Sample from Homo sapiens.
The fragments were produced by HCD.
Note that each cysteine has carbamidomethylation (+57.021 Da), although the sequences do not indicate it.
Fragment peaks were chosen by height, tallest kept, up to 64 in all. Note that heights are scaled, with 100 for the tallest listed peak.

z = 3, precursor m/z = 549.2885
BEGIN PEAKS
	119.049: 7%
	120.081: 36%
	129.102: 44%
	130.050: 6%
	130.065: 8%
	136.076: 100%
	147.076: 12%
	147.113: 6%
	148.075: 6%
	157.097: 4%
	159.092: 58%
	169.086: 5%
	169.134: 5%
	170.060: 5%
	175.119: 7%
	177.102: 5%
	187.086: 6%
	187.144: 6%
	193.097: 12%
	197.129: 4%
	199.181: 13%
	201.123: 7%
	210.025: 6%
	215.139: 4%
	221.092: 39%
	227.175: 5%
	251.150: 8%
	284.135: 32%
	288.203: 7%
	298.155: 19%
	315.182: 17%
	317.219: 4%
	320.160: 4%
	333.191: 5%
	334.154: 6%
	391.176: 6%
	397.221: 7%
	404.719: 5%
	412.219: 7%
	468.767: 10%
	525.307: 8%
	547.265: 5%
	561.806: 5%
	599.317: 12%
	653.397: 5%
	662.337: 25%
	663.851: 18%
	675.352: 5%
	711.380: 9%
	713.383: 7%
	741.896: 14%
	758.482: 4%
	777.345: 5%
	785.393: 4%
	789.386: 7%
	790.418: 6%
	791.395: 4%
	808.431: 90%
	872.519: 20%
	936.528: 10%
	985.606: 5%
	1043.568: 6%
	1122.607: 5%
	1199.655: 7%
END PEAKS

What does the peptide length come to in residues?
Length: 15 residues.

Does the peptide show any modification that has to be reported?
None.

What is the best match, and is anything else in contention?
YGVGFWKPGSGIIHQ, very high, 99%

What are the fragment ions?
[(120.081, "Imm-F"), (129.102, "int. GV-CO"), (130.050, "y1-NH3"), (136.076, "Imm-Y"), (147.076, "y1"), (157.097, "int. GV"), (159.092, "Imm-W"), (193.097, "a2"), (199.181, "int. II-CO"), (221.092, "b2"), (227.175, "int. II"), (251.150, "int. IH"), (284.135, "y2"), (315.182, "int. WK"), (320.160, "b3"), (334.154, "int. FW"), (391.176, "int. GFW"), (397.221, "y3"), (404.719, "y8²⁺"), (412.219, "int. PGSGI"), (468.767, "y9²⁺"), (525.307, "int. PGSGII"), (561.806, "y10²⁺"), (663.851, "y12²⁺"), (711.380, "y7"), (713.383, "y13²⁺"), (741.896, "y14²⁺"), (790.418, "y8-H2O"), (808.431, "y8"), (936.528, "y9"), (1122.607, "y10")]

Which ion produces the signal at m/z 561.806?
m/z 561.806 corresponds to y10²⁺, i.e. the last 10 residues (WKPGSGIIHQ), charge 2+.

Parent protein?
Aconitate hydratase, mitochondrial (ACO2, Q99798), residues 161 to 175.

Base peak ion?
m/z 136.076 represents Imm-Y, namely the immonium ion of tyrosine.

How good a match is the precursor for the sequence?
Error +1.5 ppm vs. calculated m/z 549.2877.